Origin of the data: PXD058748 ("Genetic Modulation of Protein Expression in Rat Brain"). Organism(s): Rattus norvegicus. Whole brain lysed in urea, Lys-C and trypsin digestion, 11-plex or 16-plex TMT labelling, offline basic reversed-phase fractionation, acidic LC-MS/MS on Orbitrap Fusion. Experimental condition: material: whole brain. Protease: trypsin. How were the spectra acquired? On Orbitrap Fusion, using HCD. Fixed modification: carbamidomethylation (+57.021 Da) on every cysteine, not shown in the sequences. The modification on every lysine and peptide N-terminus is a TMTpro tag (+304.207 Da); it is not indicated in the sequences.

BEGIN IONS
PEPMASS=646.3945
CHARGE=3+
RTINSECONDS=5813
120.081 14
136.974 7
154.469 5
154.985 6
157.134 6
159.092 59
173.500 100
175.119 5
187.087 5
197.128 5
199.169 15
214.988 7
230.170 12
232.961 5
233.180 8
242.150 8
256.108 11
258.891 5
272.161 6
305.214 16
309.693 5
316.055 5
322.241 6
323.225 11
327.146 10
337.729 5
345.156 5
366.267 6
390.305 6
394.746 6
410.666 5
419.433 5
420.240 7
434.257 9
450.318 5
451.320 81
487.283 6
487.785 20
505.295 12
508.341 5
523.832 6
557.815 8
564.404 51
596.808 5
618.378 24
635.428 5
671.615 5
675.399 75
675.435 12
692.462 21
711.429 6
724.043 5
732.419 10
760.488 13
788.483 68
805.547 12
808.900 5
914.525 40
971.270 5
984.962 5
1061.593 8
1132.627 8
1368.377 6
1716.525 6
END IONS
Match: EALGLWSALQLK
Match confidence: confident
Formula: C78[13C]14H151N17[15N]4O23
Precursor error: -1.3 ppm
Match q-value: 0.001
Labelled peaks: 451.320 y1; 564.404 y2; 692.462 y3; 805.547 y4; 434.257 b1; 505.295 b2; 618.378 b3; 675.399 b4; 788.483 b5; 1061.593 b7; 1132.627 b8; 675.435 y3-NH3; 487.283 b2-H2O; 760.488 a5; 242.150 internal LQ; 272.161 internal SAL; 327.146 internal WSA-H2O; 345.156 internal WSA; 159.092 imm W; 305.214 tag ion